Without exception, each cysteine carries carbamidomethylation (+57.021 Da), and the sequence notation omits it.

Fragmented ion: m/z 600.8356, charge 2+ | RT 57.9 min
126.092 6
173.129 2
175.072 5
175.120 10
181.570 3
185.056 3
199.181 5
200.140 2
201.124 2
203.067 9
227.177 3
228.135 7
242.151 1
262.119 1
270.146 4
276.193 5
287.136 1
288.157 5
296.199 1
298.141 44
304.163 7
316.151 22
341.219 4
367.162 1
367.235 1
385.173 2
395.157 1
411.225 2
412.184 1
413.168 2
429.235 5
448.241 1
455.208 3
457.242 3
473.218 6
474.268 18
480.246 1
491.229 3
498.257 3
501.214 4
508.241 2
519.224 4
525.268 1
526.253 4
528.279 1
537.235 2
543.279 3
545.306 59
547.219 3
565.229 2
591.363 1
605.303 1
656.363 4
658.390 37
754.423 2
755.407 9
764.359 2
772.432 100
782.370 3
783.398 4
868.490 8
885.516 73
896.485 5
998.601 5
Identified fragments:
imm(K(ac)-NH3): 126.092
internal SI-CO: 173.129
a2: 175.072
y1: 175.120
b2-H2O: 185.056
internal IL-CO: 199.181
internal LN-CO: 200.140
internal SI: 201.124
b2: 203.067
internal IL: 227.177
internal LN: 228.135
internal AK(+42.01): 242.151
y2-NH3: 287.136
a3: 288.157
b3-H2O: 298.141
y2: 304.163
b3: 316.151
internal ILN: 341.219
b4-H2O: 411.225
b4: 429.235
y3-NH3: 457.242
y3: 474.268
b5-H2O: 525.268
b5-NH3: 526.253
y4-NH3: 528.279
b5: 543.279
y4: 545.306
b6: 656.363
y5: 658.390
y6-H2O: 754.423
y6-NH3: 755.407
y6: 772.432
y7-NH3: 868.490
y7: 885.516
y8: 998.601
Candidate sequences:
- DSILNLAK(+42.01)ER (confidence 0.99)
PTMs: acetylation on K8
Precursor mass error: +4.7 ppm
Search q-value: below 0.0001
Source protein: Branched-chain-amino-acid aminotransferase, cytosolic (BAT2, P47176)
Organism: Saccharomyces cerevisiae
Neutral mass: 1199.657 Da
Residues the ladder does not order: D1-S2

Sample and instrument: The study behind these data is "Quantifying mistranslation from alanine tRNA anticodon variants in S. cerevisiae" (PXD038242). Organism(s): Saccharomyces cerevisiae. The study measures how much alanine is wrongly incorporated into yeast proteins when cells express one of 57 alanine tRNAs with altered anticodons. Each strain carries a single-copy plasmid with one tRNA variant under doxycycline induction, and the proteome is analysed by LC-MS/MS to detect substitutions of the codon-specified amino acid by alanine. Sample conditions: material: cells; medium: medium lacking leucine and uracil. The digest was prepared with trypsin. Peptides were fragmented with HCD and the spectra were recorded on Orbitrap Eclipse.